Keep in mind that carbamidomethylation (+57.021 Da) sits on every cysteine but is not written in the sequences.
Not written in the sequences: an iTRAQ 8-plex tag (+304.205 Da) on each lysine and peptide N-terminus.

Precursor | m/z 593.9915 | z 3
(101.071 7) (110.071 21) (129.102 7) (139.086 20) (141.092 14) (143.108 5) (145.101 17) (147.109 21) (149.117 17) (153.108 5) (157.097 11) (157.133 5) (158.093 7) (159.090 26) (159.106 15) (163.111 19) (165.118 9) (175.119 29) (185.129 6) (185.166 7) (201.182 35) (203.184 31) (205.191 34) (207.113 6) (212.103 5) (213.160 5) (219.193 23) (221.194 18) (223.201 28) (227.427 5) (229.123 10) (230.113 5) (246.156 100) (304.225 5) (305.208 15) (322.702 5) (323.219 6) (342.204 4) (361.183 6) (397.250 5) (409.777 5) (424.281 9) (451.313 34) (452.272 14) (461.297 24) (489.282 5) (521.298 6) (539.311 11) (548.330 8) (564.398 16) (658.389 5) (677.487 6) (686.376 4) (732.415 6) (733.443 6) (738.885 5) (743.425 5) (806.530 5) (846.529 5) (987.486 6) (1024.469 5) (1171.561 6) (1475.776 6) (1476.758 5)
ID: FSFWDKDAR
Confidence: 99%
Mods: only the fixed ones
Calculated monoisotopic mass: 1778.9565 Da
Mass error: -2.2 ppm
Matched intensity: 28%
Backbone bonds with an ion: 7 of 8
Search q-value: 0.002
From protein: Rae1 protein homolog (RAE1, A0A8C2NXI1)
Location: 382-390
Protein's organism: Capra hircus
Measured neutral mass: 1778.953 Da
Residues the ladder does not order: W4-D5
Explained peaks:
y1 175.119
y2 246.156
y3 361.183
y4++ 397.250
b1 452.272
b2 539.311
b3 686.376
b5 987.486
y1-NH3 158.093
b2-H2O 521.298
a1 424.281
a3 658.389
imm(W) 159.090

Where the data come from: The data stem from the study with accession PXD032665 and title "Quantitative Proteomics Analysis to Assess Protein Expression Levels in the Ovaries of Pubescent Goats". Organism of origin: Capra hircus. Proteins were subjected to digestion with trypsin. Measurements were performed with Q Exactive HF as the instrument.